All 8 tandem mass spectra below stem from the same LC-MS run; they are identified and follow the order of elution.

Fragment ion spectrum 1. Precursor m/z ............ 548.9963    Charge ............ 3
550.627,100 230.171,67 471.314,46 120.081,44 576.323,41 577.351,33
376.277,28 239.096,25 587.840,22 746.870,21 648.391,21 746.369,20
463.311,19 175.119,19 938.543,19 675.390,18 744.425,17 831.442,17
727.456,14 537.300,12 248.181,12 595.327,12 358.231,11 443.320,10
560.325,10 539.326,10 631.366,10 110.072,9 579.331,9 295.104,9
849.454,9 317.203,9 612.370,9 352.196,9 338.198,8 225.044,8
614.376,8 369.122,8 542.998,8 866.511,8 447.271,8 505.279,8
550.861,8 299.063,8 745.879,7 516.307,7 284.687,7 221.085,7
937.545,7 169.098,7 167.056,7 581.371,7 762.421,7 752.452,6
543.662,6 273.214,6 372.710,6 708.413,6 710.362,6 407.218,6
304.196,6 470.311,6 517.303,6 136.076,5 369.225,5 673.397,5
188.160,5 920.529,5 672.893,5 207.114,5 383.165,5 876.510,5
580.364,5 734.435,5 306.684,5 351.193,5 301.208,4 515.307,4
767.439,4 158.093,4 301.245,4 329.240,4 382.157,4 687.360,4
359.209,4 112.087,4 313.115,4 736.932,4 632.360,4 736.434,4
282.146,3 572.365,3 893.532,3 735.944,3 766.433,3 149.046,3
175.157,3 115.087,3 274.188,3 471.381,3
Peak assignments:
ion	m/z
y1 +R	175.119
y3 +PS	359.209
y4 +R	515.307
y5++ +P	306.684
y8 +PAL	893.532
y8++	447.271
y11++ +PPS	587.840
y13++ +GL	672.893
b1 +[TMT6plex]-A	301.208
b2 +G	358.231
b3 +L	471.314
b6 +PPS	752.452
b13++	735.944
y1-NH3	158.093
y5-NH3	595.327
y6-NH3	708.413
y8-NH3	876.510
y11-NH3++	579.331
b6-H2O	734.435
a1	273.214
a3	443.320
precursor-H2O+++	542.998
immonium R-NH3	112.087
whole tag	230.171
y13++ isotope	673.397
Rank 1: [TMT6plex]-AGLPPSPALPRPSR
Probability: 0.99
Residues whose order the peaks leave open: P4-S6, P7-L9, P12-S13

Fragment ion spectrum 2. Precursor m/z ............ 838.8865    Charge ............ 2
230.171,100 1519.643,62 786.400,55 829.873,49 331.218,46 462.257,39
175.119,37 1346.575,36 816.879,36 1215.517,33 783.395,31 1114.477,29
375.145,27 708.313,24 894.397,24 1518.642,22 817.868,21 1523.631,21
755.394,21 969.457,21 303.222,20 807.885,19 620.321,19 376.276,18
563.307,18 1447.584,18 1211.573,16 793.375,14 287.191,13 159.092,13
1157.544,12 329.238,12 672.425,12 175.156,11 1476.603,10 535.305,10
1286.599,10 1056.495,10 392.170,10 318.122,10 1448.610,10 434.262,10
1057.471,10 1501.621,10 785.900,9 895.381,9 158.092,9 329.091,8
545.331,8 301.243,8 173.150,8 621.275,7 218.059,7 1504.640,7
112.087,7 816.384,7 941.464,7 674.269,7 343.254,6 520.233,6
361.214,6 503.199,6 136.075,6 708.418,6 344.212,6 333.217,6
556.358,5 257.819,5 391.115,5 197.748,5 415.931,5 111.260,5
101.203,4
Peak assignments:
ion	m/z
y1 +R	175.119
y3 +GC[Carbamidomethyl]	392.170
y4 +Q	520.233
y5 +T	621.275
y6 +S	708.313
y7 +W	894.397
y8 +Y	1057.471
y9 +G	1114.477
y10 +T	1215.517
y11 +M	1346.575
b1 +[TMT6plex]-T	331.218
b2 +M	462.257
b3 +T	563.307
b4 +G	620.321
b5 +Y	783.395
b6 +W	969.457
b7 +S	1056.495
b8 +T	1157.544
y1-NH3	158.092
y2-NH3	318.122
y3-NH3	375.145
y4-NH3	503.199
a1	303.222
a2	434.262
a3	535.305
a5	755.394
precursor-H2O++	829.873
GC[Carbamidomethyl] internal	218.059
immonium R-NH3	112.087
immonium Y	136.075
immonium W	159.092
whole tag	230.171
Rank 1: [TMT6plex]-TMTGYWSTQGC[Carbamidomethyl]R
Probability: 0.99
Residues whose order the peaks leave open: G10-C11

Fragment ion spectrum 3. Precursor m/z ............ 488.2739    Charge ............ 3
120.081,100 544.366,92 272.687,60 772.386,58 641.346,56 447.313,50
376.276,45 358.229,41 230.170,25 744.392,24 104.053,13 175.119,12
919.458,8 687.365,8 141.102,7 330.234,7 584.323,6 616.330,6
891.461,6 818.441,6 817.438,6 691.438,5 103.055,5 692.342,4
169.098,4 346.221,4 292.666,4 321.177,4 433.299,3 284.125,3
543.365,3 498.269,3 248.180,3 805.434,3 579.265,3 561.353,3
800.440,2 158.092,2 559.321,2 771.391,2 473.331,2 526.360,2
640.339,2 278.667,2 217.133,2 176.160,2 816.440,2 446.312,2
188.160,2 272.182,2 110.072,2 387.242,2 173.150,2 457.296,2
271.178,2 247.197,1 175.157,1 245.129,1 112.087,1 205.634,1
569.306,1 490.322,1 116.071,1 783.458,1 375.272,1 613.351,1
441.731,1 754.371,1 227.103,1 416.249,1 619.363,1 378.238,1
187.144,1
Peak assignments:
ion	m/z
y1 +K[TMT6plex]	376.276
y2 +A	447.313
y3 +P	544.366
y3++	272.687
y4 +F	691.438
y4++	346.221
b1 +[TMT6plex]-Q	358.229
b3 +PE	584.323
b4 +G	641.346
b5 +M	772.386
b6 +F	919.458
b5-H2O	754.371
a1	330.234
a4	613.351
a5	744.392
a6	891.461
PA-CO internal	141.102
PA internal	169.098
FP-CO internal	217.133
PE internal	227.103
FP internal	245.129
PEG internal	284.125
immonium M	104.053
immonium F	120.081
whole tag	230.170
Rank 1: [TMT6plex]-QPEGMFPAK[TMT6plex]
Probability: 0.99
Residues whose order the peaks leave open: P2-E3

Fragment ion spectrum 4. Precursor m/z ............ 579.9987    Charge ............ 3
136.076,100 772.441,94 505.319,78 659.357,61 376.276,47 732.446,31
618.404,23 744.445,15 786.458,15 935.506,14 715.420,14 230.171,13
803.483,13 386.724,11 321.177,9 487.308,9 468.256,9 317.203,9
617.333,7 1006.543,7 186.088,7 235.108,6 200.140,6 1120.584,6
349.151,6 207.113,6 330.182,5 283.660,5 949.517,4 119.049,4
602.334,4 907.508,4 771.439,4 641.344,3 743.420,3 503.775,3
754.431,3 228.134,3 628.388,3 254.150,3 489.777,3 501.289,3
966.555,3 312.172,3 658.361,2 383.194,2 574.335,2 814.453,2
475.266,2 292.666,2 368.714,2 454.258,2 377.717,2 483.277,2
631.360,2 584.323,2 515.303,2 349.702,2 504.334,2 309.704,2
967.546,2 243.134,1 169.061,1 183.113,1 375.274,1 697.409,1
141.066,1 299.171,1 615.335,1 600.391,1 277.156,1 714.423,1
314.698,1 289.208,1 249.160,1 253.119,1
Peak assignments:
ion	m/z
y1 +K[TMT6plex]	376.276
y2 +E	505.319
y3 +L	618.404
y3++	309.704
y4 +N	732.446
y5 +A	803.483
y6 +Y	966.555
b1 +[TMT6plex]-S	317.203
b3 +PS	501.289
b4 +T	602.334
b5 +G	659.357
b6 +L	772.441
b7 +Y	935.506
b8 +A	1006.543
b9 +N	1120.584
y2-H2O	487.308
y3-H2O	600.391
y4-NH3	715.420
y5-NH3	786.458
y6-NH3	949.517
y6-NH3++	475.266
b3-H2O	483.277
b4-H2O	584.323
b5-H2O	641.344
b6-H2O	754.431
a1	289.208
a5	631.360
a6	744.445
a7	907.508
AN internal	186.088
NL-CO internal	200.140
YA-CO internal	207.113
NL internal	228.134
YA internal	235.108
LE internal	243.134
LY-CO internal	249.160
LY internal	277.156
ANL internal	299.171
YAN internal	349.151
immonium Y	136.076
whole tag	230.171
Rank 1: [TMT6plex]-SPSTGLYANLEK[TMT6plex]
Probability: 0.99
Residues whose order the peaks leave open: P2-S3

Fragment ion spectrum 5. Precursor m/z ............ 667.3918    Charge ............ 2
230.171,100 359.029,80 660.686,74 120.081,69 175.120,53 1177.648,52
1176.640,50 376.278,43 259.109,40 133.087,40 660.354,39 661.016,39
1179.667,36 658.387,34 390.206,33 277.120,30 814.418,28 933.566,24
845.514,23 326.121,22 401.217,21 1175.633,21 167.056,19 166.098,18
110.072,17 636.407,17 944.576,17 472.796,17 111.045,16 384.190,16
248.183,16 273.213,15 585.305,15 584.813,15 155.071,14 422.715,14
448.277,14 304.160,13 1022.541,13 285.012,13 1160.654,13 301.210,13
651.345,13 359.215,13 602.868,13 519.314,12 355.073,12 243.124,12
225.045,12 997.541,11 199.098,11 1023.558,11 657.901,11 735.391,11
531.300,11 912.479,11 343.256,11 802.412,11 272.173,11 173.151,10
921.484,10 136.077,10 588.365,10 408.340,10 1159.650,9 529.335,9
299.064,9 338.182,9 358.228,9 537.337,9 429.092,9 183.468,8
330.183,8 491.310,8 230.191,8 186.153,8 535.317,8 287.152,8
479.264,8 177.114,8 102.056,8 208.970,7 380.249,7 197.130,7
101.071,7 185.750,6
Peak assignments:
ion	m/z
y1 +R	175.120
y2 +E	304.160
y3 +P	401.217
y5 +SK[TMT6plex]	845.514
y6 +V	944.576
y6++	472.796
y7++ +L	529.335
y8++ +F	602.868
b2 +[Acetyl]-SF	277.120
b3 +L	390.206
b6 +VSK[TMT6plex]	933.566
b8 +PE	1159.650
y3-NH3	384.190
b2-H2O	259.109
a1	102.056
precursor-H2O++	658.387
immonium F	120.081
whole tag	230.171
b8 isotope	1160.654
Rank 1: [Acetyl]-SFLVSK[TMT6plex]PER
Probability: 0.90
Residues whose order the peaks leave open: S5-K6

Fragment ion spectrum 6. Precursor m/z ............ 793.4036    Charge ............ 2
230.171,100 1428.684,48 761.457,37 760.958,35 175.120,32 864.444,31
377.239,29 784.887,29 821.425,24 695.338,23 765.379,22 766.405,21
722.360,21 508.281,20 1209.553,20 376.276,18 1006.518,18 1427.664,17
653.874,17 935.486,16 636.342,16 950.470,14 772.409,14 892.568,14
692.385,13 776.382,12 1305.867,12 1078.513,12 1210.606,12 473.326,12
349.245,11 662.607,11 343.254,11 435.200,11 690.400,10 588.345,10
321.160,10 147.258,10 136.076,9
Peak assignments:
ion	m/z
y1 +R	175.120
y6	722.360
y7 +V	821.425
y8 +E	950.470
y9 +Q	1078.513
y10 +M	1209.553
b1 +[TMT6plex]-F	377.239
b2 +M	508.281
b3 +Q	636.342
b4 +E	765.379
b5 +V	864.444
b6 +A	935.486
b7 +A	1006.518
y2-NH3	321.160
y3-NH3	435.200
a1	349.245
precursor-NH3++	784.887
immonium Y	136.076
whole tag	230.171
Rank 1: [TMT6plex]-FMQEVAAQNYR
Probability: 0.99
Residues whose order the peaks leave open: Q8-Y10

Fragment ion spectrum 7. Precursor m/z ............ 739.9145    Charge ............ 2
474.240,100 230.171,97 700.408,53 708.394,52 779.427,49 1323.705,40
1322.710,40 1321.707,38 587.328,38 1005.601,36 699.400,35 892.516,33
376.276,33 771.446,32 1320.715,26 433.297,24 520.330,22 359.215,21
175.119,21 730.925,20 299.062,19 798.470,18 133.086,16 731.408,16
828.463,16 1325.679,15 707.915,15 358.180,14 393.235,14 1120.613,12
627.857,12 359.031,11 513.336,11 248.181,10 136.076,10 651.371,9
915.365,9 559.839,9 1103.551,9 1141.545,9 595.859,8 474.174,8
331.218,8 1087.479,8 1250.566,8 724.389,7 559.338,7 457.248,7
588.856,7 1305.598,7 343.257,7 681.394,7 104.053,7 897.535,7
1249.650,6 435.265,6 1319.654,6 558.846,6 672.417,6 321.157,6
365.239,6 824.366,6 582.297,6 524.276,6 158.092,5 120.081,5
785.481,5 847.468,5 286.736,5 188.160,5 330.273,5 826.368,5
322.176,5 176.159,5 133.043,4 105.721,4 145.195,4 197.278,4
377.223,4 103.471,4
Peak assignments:
ion	m/z
y1 +K[TMT6plex]	376.276
y2 +G	433.297
y3 +S	520.330
y4 +M	651.371
y5 +G	708.394
y6 +A	779.427
y7 +L	892.516
y8 +I	1005.601
y9 +D	1120.613
b1 +[TMT6plex]-E	359.215
b2 +D	474.240
b3 +I	587.328
b4 +L	700.408
b5 +A	771.446
b6 +G	828.463
b9 +MSG	1103.551
a1	331.218
a3	559.338
a4	672.417
precursor-H2O++	730.925
precursor-NH3++	731.408
immonium M	104.053
whole tag	230.171
Rank 1: [TMT6plex]-EDILAGMSGK[TMT6plex]
Probability: 0.99
Residues whose order the peaks leave open: none

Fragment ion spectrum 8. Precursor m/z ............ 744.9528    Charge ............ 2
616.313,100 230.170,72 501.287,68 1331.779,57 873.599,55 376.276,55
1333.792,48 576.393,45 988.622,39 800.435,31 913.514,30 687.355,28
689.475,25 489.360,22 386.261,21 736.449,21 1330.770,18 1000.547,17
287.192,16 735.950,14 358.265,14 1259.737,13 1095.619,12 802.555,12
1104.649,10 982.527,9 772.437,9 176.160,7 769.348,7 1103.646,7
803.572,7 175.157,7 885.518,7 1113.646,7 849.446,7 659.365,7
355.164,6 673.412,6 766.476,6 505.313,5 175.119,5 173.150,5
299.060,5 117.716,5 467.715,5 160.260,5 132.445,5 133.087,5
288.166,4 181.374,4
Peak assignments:
ion	m/z
y1 +K[TMT6plex]	376.276
y2 +L	489.360
y3 +S	576.393
y4 +L	689.475
y5 +L	802.555
y6 +A	873.599
y7 +D	988.622
y8 +D	1103.646
b1 +[TMT6plex]-G	287.192
b2 +V	386.261
b3 +D	501.287
b4 +D	616.313
b5 +A	687.355
b6 +L	800.435
b7 +L	913.514
b8 +S	1000.547
b9 +L	1113.646
b8-H2O	982.527
b9-H2O	1095.619
a2	358.265
a6	772.437
a7	885.518
precursor-H2O++	735.950
precursor-NH3++	736.449
whole tag	230.170
y8 isotope	1104.649
Rank 1: [TMT6plex]-GVDDALLSLK[TMT6plex]
Probability: 0.99
Residues whose order the peaks leave open: none

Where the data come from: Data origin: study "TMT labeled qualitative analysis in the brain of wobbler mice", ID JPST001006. Sample origin: Mus musculus. The sample: material: brain; tmt mix: wobbler and wild type; fraction: 12. Peptides were generated by digestion with trypsin. Data were collected on Q Exactive.